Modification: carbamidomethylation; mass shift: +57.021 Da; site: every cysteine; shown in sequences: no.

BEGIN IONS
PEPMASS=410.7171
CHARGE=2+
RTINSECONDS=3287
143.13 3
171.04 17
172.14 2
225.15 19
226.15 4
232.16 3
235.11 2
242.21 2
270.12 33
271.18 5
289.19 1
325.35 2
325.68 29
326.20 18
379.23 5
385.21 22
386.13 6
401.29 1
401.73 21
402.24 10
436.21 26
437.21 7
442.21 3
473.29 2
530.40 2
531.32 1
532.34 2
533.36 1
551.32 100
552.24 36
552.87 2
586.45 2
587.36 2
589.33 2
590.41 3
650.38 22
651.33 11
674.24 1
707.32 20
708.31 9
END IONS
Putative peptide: VGLDFNR
Estimated probability: 55%
Explained peaks: 242.21 a3 | 270.12 b3 | 385.21 b4 | 386.13 b4+i | 401.73 prec-H2O^2 | 436.21 y3 | 437.21 y3+i | 551.32 y4 | 552.24 y4+i

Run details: This one is from Prymnesium parvum. Sample conditions: strain: 12B1; material: lyophilized cell pellet; extract: tryptic peptides (urea/SDS lysate). The proteins had been digested by trypsin. Fragment spectra were generated by CID and measured on Orbitrap Fusion. Fragment tolerance: 0.5 m/z.